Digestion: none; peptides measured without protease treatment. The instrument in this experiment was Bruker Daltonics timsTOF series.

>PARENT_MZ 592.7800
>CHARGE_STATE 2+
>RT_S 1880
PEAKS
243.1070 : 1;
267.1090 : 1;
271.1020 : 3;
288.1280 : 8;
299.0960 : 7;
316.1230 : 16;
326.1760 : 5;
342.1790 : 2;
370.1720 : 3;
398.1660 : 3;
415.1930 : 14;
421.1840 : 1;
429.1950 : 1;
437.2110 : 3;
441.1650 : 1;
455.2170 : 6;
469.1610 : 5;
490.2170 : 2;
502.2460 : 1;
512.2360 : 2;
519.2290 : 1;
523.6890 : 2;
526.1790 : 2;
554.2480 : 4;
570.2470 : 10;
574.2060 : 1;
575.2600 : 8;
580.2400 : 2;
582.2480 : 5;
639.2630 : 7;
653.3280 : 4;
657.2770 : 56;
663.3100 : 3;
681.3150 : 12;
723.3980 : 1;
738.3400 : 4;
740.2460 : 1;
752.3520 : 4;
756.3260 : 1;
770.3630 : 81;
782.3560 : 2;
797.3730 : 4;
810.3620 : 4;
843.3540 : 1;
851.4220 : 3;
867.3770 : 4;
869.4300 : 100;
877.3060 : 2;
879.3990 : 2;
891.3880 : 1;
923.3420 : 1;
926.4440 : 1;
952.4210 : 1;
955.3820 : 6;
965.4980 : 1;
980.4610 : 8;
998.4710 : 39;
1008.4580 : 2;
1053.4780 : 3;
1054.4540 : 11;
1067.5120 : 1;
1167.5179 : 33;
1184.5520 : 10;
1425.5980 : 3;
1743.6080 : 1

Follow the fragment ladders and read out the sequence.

A neutral mass of 1183.545 Da follows from the precursor at m/z 592.7800 with charge 2+.

Reading from the C-terminal end, the y series starts at water plus a proton (19.018):
y? 326.1760: +307.1582 = unidentified residues
y? 455.2170: +129.0410 = E
y? 570.2470: +115.0300 = D
y? 657.2770: +87.0300 = S
y? 770.3630: +113.0860 = L/I
y? 869.4300: +99.0670 = V
y? 998.4710: +129.0410 = E
Step from the final y ion to the whole peptide (MH+): 186.08 = W

From the N-terminus, the b series, with one proton (1.007) as its origin:
b2 316.1230: +315.1157 = maybe E + W; order not shown
b3 415.1930: +99.0700 = V

These singly charged ions give only part of the sequence: WEVLSDE{307.1582}. I and L are not distinguished.

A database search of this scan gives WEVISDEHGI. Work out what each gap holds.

The gap of 307.1582 is HGI, calculated 307.164.
Peptide mass: 1183.551 Da (calculated).

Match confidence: 99%
Fragment annotation:
mz,ion
326.1760,y3
455.2170,y4
570.2470,y5
657.2770,y6
770.3630,y7
869.4300,y8
998.4710,y9
316.1230,b2
415.1930,b3
437.2110,y4-H2O
639.2630,y6-H2O
752.3520,y7-H2O
851.4220,y8-H2O
980.4610,y9-H2O
288.1280,a2
1184.5520,p
267.1090,int. EH
469.1610,int. SDEH